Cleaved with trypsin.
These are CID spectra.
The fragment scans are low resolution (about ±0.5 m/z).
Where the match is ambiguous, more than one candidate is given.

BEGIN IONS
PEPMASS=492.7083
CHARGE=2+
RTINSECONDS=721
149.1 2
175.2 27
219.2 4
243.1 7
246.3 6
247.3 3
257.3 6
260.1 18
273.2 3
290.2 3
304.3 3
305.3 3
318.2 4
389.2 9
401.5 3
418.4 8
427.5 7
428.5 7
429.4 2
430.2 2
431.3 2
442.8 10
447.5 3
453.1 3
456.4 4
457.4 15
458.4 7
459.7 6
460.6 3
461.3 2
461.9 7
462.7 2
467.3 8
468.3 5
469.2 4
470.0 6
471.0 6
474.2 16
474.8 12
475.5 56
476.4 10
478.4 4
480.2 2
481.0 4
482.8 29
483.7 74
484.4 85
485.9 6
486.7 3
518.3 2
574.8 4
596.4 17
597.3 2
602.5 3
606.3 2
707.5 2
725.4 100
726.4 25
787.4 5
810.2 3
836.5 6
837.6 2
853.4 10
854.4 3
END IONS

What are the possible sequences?
1. MQEEYER: 99%

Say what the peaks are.
y5 = 725.4; p-H2O^2 = 483.7; y1 = 175.2; y5 iso1 = 726.4; b2 = 260.1; y4 = 596.4; y6 = 853.4; b3 = 389.2; y3 = 467.3; b2-NH3 = 243.1; y2 = 304.3; y6 iso1 = 854.4; y4 iso1 = 597.3; b4 = 518.3

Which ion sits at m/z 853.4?
m/z 853.4 is identified as y6, representing the last 6 residues (QEEYER), charge 1+.

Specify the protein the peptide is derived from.
WD repeat-containing protein 65 (CGI_10020318, K1QFI0), residues 783 to 789 (other genes whose proteins hold it: 4).

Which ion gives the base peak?
m/z 725.4 = y5; the last 5 residues (EEYER), charge 1+.